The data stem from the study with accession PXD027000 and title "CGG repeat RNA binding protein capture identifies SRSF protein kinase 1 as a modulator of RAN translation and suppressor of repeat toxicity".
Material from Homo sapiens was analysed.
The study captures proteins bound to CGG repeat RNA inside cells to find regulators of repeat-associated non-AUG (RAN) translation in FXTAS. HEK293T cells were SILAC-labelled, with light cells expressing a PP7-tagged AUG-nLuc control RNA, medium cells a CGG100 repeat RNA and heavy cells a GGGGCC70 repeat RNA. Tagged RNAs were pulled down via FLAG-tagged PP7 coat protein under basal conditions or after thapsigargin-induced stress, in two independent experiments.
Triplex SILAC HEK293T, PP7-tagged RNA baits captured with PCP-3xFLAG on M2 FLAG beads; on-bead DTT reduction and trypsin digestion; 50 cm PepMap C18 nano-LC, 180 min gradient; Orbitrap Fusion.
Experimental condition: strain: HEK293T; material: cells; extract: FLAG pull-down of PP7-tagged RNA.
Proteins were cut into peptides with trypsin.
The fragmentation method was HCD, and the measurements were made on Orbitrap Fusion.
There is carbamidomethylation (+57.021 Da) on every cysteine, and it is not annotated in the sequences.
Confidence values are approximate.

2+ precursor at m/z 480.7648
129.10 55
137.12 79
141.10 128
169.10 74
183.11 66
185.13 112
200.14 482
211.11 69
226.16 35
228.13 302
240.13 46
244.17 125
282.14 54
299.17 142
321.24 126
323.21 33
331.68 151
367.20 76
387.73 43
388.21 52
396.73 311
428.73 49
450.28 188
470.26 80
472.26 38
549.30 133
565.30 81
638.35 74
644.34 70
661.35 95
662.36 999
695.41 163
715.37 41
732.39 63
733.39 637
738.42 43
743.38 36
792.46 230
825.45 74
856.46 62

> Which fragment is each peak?
662.36: y5
733.39: y6
200.14: a2
228.13: b2
450.28: y3
331.68: y5(2+)
299.17: b3
141.10: internal AP-28
321.24: y2
185.13: y1
565.30: y4
367.20: y6(2+)
169.10: internal AP
644.34: y5-18
211.11: b2-17
282.14: b3-17

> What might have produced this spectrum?
NLAPDEK[+8.0142]R[+10.0083] [99%]

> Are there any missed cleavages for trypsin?
Missed sites: 0.

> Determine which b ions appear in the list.
b2 and b3.